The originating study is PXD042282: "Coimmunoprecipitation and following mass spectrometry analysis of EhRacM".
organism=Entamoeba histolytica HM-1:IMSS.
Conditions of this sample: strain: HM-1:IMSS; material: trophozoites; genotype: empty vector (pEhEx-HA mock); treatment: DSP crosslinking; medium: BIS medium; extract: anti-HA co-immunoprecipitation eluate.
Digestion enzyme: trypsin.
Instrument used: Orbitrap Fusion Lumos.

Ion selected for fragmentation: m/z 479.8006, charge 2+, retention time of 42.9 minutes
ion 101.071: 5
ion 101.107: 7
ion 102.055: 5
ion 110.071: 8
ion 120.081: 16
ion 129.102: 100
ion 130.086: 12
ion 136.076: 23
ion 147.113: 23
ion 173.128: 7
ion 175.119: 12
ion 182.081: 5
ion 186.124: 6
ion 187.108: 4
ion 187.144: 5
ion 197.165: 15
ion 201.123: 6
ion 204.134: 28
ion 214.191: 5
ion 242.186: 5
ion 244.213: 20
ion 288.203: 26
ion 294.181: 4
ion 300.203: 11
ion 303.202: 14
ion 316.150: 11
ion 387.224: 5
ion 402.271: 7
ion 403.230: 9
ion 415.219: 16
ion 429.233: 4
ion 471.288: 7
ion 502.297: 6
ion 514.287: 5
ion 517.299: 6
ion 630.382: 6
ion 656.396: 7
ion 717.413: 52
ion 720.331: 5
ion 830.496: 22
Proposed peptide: KISIDVVGK
Probability: 0.99
Next best: none in contention
Mass error: +0.8 ppm; Share of listed intensity explained: 63%; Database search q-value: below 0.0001; Observed mass: 957.587 Da
Peaks accounted for:
147.113,y1
204.134,y2
303.202,y3
402.271,y4
517.299,y5
630.382,y6
717.413,y7
830.496,y8
242.186,b2
656.396,b6
129.102,y1-H2O
130.086,y1-NH3
186.124,y2-H2O
187.108,y2-NH3
101.107,a1
214.191,a2
471.288,parent-NH3++
316.150,int SID
415.219,int SIDV
429.233,int ISID